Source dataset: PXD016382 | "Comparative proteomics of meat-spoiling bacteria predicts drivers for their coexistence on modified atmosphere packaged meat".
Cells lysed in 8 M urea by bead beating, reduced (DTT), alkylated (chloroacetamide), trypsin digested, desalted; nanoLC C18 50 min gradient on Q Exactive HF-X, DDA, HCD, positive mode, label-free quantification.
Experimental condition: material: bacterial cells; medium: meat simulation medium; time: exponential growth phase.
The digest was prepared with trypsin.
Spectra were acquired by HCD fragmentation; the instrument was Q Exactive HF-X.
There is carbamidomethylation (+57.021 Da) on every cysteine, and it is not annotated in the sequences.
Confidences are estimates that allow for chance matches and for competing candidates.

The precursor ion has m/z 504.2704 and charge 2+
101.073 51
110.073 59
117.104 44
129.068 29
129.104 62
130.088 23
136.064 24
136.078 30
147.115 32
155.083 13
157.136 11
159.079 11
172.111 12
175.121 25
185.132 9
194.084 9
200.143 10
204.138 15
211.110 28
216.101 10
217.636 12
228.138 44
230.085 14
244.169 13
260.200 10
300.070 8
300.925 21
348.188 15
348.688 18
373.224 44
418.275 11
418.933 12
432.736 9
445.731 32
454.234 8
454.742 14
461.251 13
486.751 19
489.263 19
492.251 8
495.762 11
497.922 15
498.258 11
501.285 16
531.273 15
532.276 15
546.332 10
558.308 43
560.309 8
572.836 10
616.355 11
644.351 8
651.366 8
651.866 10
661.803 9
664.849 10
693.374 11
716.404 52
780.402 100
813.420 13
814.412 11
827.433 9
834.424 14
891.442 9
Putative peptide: VQSM(ox)QSALK (almost certain)
Share of listed intensity explained: 39%
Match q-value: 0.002
Protein: Component of the preprotein translocase (yajC, A0A291BVQ8)
Organism: Brochothrix thermosphacta
Measured neutral mass: 1006.526 Da
Marked peaks: 101.073 [immonium Q], 129.104 [y(1)-H2O], 130.088 [y(1)-NH3], 147.115 [y(1)], 200.143 [a(2)], 211.110 [b(2)-NH3], 228.138 [b(2)], 260.200 [y(2)], 418.275 [y(4)], 445.731 [y(8)-H2O++], 495.762 [precursor-NH3++], 546.332 [y(5)], 693.374 [y(6)], 716.404 [y(7)-CH4SO], 780.402 [y(7)], 891.442 [y(8)-NH3]